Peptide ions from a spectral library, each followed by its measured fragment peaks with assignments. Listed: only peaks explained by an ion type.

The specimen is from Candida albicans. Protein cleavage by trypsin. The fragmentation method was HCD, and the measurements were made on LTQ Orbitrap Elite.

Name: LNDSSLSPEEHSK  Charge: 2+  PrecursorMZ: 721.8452
1215.56;0.318 y11
1198.52;0.094 y11-NH3
1100.53;0.299 y10
1013.49;0.417 y9
926.47;0.357 y8
813.38;0.871 y7
795.37;0.123 y7-H2O
726.35;1.000 y6
580.24;0.140 int PEEHS
500.25;0.179 y4
493.21;0.114 int PEEH
371.21;0.434 y3
343.16;0.274 b3
317.11;0.108 int NDS
267.11;0.115 int EH
234.15;0.255 y2
230.08;0.316 int ND
228.14;0.498 b2
225.10;0.124 int HS
211.11;0.222 b2-NH3
200.14;0.197 a2
147.11;0.277 y1
130.09;0.176 y1-NH3
129.10;0.388 y1-H2O
110.07;0.688 imm(H)
ID confidence: 0.99

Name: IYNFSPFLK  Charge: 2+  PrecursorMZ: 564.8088
1015.53;0.099 y8
852.47;0.204 y7
738.42;0.091 y6
591.35;0.109 y5
504.32;0.318 y4
358.21;0.093 int PFL
332.16;0.095 int FSP
260.20;0.142 y2
249.16;0.421 a2
147.11;0.196 y1
136.08;1.000 imm(Y)
130.09;0.129 y1-NH3
129.10;0.399 y1-H2O
120.08;0.831 imm(F)
ID confidence: 0.99

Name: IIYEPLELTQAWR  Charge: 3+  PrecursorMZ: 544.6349
1016.56;0.120 y8
903.48;0.346 y7
885.47;0.218 y7-H2O
774.43;0.384 y6
661.35;0.806 y5
616.34;0.112 b5
560.30;0.583 y4
519.28;0.172 b4
453.27;0.140 int PLEL
432.24;0.469 y3
390.24;0.114 b3
390.17;0.176 int YEP
361.20;0.242 y2
344.17;0.155 y2-NH3
340.19;0.494 int EPL
227.18;0.525 b2
199.18;0.877 a2
175.12;0.685 y1
159.09;0.393 imm(W)
158.09;0.123 y1-NH3
136.08;1.000 imm(Y)
102.06;0.455 imm(E)
101.07;0.322 imm(Q)
ID confidence: 0.99